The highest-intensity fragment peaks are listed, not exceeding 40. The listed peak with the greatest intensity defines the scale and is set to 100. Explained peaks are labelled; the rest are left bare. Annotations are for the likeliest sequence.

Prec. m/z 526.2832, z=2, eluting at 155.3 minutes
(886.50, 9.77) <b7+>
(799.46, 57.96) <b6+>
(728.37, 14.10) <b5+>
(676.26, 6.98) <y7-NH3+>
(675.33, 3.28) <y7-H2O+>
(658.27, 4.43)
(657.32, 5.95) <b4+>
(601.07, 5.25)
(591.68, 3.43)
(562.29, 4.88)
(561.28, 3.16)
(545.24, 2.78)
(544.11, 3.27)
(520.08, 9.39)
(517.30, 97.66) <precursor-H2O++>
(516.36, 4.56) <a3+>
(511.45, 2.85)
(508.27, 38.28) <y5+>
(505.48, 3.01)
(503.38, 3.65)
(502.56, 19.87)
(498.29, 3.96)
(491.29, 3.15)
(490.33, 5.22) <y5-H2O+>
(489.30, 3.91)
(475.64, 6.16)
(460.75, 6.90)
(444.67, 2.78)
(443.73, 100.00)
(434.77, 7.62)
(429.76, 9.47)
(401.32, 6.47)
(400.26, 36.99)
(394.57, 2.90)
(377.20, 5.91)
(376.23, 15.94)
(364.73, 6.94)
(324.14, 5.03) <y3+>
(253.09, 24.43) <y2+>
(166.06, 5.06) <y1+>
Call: [+229.1629]-EANLAASF
Chance of being right: 99%
Modified residues: a TMT 6/10/11-plex tag on the N-terminus | Elemental formula: C44[13C]4H75N10[15N]O15 | Theoretical neutral mass: 1050.5549 Da | Mass error: -2.9 ppm | Matched intensity: 49% | Bond coverage: 5 of 7 | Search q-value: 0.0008 | Organism: Rattus norvegicus | Precursor neutral mass: 1050.552 Da | Residues whose order the peaks leave open: E1-N3

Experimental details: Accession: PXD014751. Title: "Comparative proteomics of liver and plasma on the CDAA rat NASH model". The sample material stems from Rattus norvegicus. Experimental condition: strain: Han Wistar (RjHan:WI); time: 12 weeks on diet; diet: CDAA and CSAA animals mixed in one TMT plex. Digestion of the proteins employed trypsin. How were the spectra acquired? On Orbitrap Fusion Lumos, using CID. Low-resolution MS/MS; allow 0.5 m/z on fragment masses.